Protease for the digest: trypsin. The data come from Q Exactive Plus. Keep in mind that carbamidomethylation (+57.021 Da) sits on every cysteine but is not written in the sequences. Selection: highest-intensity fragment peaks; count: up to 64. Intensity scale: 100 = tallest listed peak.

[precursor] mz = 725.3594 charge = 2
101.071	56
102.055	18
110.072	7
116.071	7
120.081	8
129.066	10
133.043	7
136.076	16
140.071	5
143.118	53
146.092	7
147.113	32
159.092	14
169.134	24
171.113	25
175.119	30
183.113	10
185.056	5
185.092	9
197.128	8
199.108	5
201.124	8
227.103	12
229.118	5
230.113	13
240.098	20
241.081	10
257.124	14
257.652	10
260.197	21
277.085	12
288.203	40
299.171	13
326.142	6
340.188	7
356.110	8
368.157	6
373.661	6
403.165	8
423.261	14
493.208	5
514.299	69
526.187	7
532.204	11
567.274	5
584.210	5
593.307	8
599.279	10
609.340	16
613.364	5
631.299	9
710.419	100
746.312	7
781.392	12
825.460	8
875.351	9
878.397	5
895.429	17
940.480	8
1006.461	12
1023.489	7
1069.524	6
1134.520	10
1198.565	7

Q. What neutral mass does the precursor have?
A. From (m/z − 1.00728) × 2 we get 1448.704 Da.

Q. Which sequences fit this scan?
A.
- GLQQQNGDWYLK	almost certain, 99%

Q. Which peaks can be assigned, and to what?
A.
ion	m/z
imm. Q	101.07
imm. Y	136.08
a2	143.12
y1	147.11
imm. W	159.09
b2	171.11
y2	260.20
b3	299.17
y3	423.26
y9-H2O(2+)	567.27
y4	609.34
y10-H2O(2+)	631.30
y6	781.39
y7-NH3	878.40
y7	895.43
y8-NH3	1006.46
y8	1023.49
y9-NH3	1134.52

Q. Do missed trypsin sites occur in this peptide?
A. None were missed.